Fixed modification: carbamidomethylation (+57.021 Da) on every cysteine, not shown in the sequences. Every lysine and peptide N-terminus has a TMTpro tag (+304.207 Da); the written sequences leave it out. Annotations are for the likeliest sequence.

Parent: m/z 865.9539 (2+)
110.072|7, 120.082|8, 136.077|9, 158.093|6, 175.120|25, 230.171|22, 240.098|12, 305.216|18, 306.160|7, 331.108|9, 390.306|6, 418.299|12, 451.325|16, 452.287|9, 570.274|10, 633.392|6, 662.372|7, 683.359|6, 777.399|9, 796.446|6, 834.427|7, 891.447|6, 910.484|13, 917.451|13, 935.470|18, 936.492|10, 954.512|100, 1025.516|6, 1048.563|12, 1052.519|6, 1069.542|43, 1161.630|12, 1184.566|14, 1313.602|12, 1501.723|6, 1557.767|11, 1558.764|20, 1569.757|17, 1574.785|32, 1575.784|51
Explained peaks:
- y8, 954.512
- y9, 1069.542
- y1, 175.120
- whole tag, 305.216
- b6, 935.470
- y10, 1184.566
- b6-H2O, 917.451
- b7, 1048.563
- b8, 1161.630
- y11, 1313.602
- b1, 418.299
- y8-H2O, 936.492
- y4, 570.274
- immonium Y, 136.077
- b4, 777.399
- b3, 662.372
- y2, 306.160
- b5, 834.427
- y6, 796.446
- y9-NH3, 1052.519
- y5, 683.359
- a1, 390.306
- y1-NH3, 158.093
Matches:
- LEDDGTLLYTMR (confidence 99%)
Modified residues: only the fixed ones
Theoretical neutral mass: 1729.8881 Da
Matched intensity: 59%
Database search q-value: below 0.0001
Neutral mass: 1729.893 Da
Order not shown by the fragments: Y9-T10

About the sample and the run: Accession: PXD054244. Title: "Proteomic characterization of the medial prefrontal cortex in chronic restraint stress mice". Species: Mus musculus. Recorded for this sample: material: medial prefrontal cortex. Protease for the digest: trypsin. Spectra were acquired on Orbitrap Fusion Lumos.